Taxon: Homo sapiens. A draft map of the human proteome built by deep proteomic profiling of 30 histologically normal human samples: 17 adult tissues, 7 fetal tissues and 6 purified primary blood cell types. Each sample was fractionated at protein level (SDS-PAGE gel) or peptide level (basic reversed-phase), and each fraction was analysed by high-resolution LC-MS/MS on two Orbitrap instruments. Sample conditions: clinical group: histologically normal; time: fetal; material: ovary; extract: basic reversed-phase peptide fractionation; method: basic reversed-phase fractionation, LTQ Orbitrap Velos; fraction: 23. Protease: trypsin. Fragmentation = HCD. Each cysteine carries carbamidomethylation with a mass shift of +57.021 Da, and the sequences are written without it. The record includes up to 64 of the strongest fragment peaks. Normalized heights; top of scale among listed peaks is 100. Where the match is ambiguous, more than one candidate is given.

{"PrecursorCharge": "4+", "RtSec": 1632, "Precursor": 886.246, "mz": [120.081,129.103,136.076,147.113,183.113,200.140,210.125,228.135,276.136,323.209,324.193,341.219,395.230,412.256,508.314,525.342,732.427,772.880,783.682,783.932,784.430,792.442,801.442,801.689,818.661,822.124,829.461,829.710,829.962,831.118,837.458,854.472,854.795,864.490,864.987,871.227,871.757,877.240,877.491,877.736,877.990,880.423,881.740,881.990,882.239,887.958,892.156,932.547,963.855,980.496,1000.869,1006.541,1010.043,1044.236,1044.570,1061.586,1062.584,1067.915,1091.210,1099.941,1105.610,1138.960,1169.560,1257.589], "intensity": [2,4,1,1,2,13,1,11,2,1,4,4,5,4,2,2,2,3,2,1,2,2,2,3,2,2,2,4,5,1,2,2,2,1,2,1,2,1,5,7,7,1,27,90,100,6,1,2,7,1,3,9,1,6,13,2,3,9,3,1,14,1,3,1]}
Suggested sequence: QVLALQSQLADTKKKVDDDLGTIESLEEAKKK
Conf.: 90%
Mods: none
Organism: Homo sapiens
Peak labels: y1 147.113 | y6 732.427 | y8 932.547 | y9 1061.586 | y21 3+ 792.442 | y24 3+ 892.156 | y26 3+ 963.855 | y27 3+ 1006.541 | y28 3+ 1044.236 | y29 3+ 1067.915 | y30 4+ 829.461 | b2 228.135 | b3 341.219 | b4 412.256 | b5 525.342 | b20 2+ 1105.610 | y1-H2O 129.103 | y9-NH3 1044.570 | b2-H2O 210.125 | b3-H2O 323.209 | b3-NH3 324.193 | b4-NH3 395.230 | b5-NH3 508.314 | a2 200.140 | precursor-H2O 4+ 881.740 | precursor-NH3 4+ 881.990 | y30 4+ isotope 829.710 | y30 4+ 2nd isotope 829.962 | precursor-NH3 4+ isotope 882.239